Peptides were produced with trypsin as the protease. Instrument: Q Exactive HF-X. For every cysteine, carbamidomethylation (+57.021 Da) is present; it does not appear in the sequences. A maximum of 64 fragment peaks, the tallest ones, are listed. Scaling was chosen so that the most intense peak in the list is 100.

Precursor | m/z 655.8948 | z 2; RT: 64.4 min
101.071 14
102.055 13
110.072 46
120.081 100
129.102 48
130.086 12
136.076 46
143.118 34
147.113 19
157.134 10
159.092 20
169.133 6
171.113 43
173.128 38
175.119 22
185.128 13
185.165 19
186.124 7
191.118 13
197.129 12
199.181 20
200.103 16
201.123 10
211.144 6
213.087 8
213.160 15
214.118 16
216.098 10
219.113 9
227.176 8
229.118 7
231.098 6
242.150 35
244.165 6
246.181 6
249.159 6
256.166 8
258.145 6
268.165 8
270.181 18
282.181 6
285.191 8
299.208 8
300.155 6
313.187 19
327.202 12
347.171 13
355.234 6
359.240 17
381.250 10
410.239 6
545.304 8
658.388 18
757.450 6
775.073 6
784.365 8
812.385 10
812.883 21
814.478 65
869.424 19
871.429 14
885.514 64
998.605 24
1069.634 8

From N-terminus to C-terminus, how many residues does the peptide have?
It contains 14 residues.

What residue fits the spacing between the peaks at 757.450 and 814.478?
For a gap of 57.028, the match is glycine (G), with residue mass 57.021.

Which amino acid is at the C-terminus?
It is arginine (R).

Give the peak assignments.
  814.478 y8
  885.514 y9
  171.113 b2
  242.150 b3
  143.118 a2
  998.605 y10
  175.119 y1
  313.187 b4
  658.388 y6
  270.181 internal-GVL
  359.240 y3
  214.118 internal-AAA
  327.202 internal-AAAL
  256.166 internal-AAL
  1069.634 y11
  545.304 y5
  285.191 a4
  757.450 y7
  300.155 internal-LAD

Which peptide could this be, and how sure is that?
  VAAALAGVLADIAR (prob. 0.99)